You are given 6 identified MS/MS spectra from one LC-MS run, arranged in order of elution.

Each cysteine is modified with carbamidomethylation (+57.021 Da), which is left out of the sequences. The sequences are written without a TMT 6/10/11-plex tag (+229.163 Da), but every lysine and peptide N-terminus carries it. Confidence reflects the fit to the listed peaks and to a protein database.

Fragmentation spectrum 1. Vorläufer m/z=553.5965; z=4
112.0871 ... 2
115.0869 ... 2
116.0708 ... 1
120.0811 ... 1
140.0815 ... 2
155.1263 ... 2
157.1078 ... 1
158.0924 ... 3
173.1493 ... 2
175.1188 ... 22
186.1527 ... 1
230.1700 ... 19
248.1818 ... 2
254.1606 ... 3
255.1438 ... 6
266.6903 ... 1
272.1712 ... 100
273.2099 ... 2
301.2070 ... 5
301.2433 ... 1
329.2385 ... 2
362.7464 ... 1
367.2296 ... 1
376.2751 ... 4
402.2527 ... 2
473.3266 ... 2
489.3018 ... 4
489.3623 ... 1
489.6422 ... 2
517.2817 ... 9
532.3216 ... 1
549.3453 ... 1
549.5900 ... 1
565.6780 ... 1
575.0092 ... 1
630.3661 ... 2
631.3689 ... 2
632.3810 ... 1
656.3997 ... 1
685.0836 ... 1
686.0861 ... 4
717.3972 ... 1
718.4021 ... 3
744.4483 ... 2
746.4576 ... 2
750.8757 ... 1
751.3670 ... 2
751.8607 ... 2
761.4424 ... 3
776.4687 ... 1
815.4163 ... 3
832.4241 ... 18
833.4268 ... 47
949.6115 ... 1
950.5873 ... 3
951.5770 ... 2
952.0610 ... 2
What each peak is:
230.1700: cleaved tag
362.7464: b2^2
367.2296: b1
376.2751: y1
489.3018: b7^3
489.3623: y2
517.2817: y7^2
532.3216: b8^3
549.3453: precursor-NH3^4
575.0092: b9^3
744.4483: y9^2
746.4576: y4
Sequence: HKPKATDEQLK
Confidence: 0.90
Formula: C88[13C]16H175N21[15N]4O26 | Error: +0.5 ppm | Matched intensity: 15% | Source protein: Albumin (ALB, P49822)

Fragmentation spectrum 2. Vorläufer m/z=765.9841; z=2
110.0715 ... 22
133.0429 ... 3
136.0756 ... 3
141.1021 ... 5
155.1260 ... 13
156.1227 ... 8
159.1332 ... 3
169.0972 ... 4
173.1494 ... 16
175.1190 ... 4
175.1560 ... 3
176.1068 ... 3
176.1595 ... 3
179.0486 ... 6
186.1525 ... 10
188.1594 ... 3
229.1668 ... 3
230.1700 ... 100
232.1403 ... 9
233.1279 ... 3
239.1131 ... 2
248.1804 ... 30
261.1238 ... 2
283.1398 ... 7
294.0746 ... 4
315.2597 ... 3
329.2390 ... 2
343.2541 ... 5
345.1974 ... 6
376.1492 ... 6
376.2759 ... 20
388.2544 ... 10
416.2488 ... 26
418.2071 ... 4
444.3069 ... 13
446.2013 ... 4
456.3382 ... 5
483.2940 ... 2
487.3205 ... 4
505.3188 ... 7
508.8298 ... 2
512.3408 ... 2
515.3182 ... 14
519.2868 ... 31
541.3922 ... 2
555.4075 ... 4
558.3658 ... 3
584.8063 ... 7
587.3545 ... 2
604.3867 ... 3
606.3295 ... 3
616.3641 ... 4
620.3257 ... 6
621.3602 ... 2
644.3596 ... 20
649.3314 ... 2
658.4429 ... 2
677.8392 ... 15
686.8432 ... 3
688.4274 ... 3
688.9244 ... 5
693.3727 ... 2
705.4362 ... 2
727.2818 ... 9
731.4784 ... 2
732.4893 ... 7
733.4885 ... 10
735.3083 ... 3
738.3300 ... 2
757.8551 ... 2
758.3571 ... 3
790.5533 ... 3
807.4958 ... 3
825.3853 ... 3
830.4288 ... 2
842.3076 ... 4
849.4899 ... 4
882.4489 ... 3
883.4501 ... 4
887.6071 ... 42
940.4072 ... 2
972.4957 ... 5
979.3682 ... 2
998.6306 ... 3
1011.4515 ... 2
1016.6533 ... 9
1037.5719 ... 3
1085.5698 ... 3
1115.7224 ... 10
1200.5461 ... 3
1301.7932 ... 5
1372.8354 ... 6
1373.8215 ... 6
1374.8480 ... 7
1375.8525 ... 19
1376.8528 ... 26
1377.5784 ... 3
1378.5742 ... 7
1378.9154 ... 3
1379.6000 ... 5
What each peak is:
230.1700: cleaved tag
376.2759: y1
388.2544: a1
416.2488: b1
444.3069: y4^2
487.3205: a2
508.8298: y5^2
512.3408: internal PGK
515.3182: b2
558.3658: y6^2
616.3641: a3
644.3596: b3
790.5533: y3
887.6071: y4
998.6306: y5-H2O
1016.6533: y5
1115.7224: y6
Sequence: WVEPGKK
Confidence: 0.98
Formula: C64[13C]12H122N13[15N]3O16 | Error: -0.1 ppm | Matched intensity: 37% | Source protein: Complement C3 (C3, A0A8C0NYP3)

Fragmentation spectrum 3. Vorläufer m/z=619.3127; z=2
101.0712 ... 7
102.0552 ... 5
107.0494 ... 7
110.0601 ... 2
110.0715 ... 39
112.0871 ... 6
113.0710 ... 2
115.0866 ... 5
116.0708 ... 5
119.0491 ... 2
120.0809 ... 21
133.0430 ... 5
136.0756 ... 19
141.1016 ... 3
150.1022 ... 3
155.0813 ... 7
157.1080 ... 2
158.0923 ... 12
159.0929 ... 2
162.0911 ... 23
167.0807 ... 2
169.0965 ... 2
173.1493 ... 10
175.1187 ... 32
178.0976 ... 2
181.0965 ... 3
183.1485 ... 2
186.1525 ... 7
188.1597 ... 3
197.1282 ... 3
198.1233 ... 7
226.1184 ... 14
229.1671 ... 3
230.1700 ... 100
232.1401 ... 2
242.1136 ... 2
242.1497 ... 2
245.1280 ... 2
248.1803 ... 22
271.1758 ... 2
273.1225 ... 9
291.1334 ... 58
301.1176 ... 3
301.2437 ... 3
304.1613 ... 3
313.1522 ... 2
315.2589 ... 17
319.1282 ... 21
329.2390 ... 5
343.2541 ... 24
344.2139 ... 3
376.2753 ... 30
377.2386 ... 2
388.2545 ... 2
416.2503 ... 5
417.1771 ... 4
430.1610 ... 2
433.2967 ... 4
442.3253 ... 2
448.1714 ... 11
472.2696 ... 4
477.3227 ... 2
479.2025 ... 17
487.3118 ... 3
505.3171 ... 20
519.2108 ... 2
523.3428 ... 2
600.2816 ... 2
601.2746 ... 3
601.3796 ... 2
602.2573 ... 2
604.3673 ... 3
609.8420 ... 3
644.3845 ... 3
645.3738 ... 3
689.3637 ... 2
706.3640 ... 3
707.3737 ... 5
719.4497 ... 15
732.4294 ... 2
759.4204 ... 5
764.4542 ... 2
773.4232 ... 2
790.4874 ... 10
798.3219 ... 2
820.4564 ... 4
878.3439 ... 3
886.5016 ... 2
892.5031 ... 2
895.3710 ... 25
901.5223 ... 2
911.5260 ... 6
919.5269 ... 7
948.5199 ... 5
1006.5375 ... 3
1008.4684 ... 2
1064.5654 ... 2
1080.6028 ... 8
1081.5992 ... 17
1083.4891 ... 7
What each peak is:
112.0871: immonium R-NH3
120.0809: immonium F
133.0430: immonium C(cam)
157.1080: y1-H2O
158.0923: y1-NH3
175.1187: y1
230.1700: cleaved tag
232.1401: y2
315.2589: a1
343.2541: b1
479.2025: y4
759.4204: b5
798.3219: y7
878.3439: y8-NH3
895.3710: y8
Sequence: LPGFDSCGR
Confidence: 0.99
Formula: C50[13C]4H85N14[15N]O16S | Error: -1.3 ppm | Matched intensity: 33%

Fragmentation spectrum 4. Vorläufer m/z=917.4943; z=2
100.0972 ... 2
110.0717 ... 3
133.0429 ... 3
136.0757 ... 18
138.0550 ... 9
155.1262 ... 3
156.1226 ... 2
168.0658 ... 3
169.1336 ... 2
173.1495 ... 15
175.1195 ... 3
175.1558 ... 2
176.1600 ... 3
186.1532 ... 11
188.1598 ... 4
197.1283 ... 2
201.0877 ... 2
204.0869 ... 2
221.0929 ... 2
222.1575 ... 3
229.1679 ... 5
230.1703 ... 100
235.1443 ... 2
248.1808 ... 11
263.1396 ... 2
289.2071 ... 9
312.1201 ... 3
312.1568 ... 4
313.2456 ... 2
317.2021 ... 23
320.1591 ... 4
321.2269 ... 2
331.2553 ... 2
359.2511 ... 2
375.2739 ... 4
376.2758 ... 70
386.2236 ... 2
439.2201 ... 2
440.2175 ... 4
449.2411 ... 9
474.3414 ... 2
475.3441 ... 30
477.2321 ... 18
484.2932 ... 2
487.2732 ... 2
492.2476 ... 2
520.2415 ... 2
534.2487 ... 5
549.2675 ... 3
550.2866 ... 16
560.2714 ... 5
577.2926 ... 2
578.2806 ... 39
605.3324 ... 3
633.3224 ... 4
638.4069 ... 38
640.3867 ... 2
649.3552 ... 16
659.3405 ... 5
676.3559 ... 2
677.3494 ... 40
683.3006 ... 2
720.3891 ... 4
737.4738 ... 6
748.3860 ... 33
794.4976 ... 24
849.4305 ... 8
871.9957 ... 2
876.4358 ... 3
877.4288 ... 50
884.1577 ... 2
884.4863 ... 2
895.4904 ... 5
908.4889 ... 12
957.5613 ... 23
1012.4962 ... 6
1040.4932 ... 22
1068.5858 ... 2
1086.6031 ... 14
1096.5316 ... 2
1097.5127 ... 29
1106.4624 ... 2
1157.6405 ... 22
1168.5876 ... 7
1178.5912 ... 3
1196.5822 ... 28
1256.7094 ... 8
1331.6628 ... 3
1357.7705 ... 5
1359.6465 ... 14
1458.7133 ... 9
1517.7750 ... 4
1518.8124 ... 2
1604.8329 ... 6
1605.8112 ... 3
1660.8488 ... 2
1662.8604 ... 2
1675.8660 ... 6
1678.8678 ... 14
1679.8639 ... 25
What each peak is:
133.0429: immonium C(cam)
136.0757: immonium Y
201.0877: internal AE
221.0929: internal YG
230.1703: cleaved tag
235.1443: internal VY-CO
263.1396: internal VY
289.2071: a1
317.2021: b1
320.1591: internal YGV
359.2511: y1-NH3
376.2758: y1
449.2411: a2
475.3441: y2
477.2321: b2
550.2866: a3
560.2714: b3-H2O
578.2806: b3
638.4069: y3
649.3552: a4
659.3405: b4-H2O
677.3494: b4
720.3891: a5
737.4738: y4
748.3860: b5
794.4976: y5
849.4305: a6
877.4288: b6
908.4889: precursor-H2O^2
957.5613: y6
1012.4962: a7
1040.4932: b7
1068.5858: y7-H2O
1086.6031: y7
1097.5127: b8
1157.6405: y8
1168.5876: a9
1196.5822: b9
1256.7094: y9
1359.6465: b10
1458.7133: b11
1517.7750: y11
Sequence: SCTVAEYGVYVK
Confidence: 0.99
Formula: C77[13C]8H134N16[15N]2O24S | Error: -0.4 ppm | Matched intensity: 77%

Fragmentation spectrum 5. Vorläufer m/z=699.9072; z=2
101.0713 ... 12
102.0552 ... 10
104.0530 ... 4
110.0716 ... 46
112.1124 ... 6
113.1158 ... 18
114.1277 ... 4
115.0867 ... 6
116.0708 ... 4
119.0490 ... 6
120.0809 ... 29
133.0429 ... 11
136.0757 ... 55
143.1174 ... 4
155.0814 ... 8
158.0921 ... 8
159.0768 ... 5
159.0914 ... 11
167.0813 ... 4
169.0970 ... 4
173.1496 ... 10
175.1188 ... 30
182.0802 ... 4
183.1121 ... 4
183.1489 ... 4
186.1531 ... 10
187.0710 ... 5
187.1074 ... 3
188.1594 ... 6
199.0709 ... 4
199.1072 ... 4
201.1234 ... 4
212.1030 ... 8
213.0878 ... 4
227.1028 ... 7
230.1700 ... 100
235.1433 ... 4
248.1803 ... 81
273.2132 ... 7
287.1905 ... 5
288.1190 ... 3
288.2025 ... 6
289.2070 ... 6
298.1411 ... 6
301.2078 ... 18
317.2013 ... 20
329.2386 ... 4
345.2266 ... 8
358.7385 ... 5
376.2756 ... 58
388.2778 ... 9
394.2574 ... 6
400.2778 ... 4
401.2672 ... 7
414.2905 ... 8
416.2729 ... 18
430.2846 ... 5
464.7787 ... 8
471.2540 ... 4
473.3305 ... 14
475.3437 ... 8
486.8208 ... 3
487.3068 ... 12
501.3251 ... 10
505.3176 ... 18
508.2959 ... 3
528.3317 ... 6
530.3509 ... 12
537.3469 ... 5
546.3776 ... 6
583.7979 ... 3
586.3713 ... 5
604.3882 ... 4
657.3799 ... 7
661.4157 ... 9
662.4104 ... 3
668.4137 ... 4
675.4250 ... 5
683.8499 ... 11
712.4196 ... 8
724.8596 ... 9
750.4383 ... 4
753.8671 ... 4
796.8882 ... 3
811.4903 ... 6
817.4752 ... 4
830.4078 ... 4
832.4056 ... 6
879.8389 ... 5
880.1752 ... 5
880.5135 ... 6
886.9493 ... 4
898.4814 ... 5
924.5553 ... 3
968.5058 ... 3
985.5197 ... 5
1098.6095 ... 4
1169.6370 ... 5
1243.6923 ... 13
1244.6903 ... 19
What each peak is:
158.0921: y1-NH3
159.0914: immonium W
175.1188: y1
230.1700: cleaved tag
273.2132: a1
301.2078: b1
414.2905: b2
473.3305: a3
501.3251: b3
712.4196: b5
811.4903: b6
898.4814: y7
924.5553: b7
968.5058: y8-NH3
985.5197: y8
1098.6095: y9
Sequence: ALSPNVLNWR
Confidence: 0.90
Formula: C61[13C]4H104N17[15N]O16 | Error: +1.2 ppm | Matched intensity: 23%

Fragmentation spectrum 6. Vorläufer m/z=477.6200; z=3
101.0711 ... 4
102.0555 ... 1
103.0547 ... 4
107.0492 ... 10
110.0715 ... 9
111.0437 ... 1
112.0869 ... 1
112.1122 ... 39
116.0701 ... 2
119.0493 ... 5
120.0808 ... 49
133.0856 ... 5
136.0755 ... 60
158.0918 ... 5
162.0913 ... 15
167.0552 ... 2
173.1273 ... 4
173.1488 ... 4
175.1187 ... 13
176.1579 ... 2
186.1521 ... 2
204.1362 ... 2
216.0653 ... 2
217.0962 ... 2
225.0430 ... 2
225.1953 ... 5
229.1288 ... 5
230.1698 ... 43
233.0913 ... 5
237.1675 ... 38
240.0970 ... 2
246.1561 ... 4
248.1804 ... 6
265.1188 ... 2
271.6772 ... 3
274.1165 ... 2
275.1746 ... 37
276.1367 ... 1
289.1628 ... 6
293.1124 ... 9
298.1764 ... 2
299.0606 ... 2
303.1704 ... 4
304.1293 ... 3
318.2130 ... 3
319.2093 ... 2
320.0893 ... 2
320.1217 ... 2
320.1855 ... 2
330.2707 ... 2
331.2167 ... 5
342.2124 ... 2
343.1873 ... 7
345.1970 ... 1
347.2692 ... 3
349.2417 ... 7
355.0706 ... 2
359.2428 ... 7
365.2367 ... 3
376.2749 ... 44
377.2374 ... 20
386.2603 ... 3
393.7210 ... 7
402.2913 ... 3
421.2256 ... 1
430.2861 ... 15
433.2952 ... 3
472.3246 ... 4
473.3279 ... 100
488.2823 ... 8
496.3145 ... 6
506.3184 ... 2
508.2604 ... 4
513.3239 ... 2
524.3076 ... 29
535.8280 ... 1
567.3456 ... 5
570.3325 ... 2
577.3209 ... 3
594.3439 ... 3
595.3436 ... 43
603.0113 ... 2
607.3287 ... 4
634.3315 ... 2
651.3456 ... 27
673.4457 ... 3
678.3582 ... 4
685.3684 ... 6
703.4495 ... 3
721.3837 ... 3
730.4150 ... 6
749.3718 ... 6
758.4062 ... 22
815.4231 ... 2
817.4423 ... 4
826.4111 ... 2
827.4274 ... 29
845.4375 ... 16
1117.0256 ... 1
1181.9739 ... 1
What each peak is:
120.0808: immonium F
136.0755: immonium Y
230.1698: cleaved tag
237.1675: y2^2
298.1764: internal SLP
349.2417: a1
376.2749: y1
377.2374: b1
473.3279: y2
496.3145: a2
524.3076: b2
567.3456: a3
595.3436: b3
673.4457: y4
730.4150: a4
758.4062: b4
817.4423: a5
827.4274: b5-H2O
845.4375: b5
Sequence: FFAYSLPK
Confidence: 0.99
Formula: C66[13C]8H109N11[15N]2O15 | Error: +0.5 ppm | Matched intensity: 57%

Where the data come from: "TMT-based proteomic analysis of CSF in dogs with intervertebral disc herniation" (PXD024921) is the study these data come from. organism=Canis lupus familiaris. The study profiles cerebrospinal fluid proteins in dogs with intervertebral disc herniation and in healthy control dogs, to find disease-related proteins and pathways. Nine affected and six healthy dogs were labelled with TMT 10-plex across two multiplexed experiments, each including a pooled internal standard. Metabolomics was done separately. Sample conditions: material: cerebrospinal fluid; multiplexed groups: intervertebral disc herniation and healthy control, with pooled internal standard. Enzymatic digestion was performed using trypsin. The spectra were recorded on Q Exactive Plus.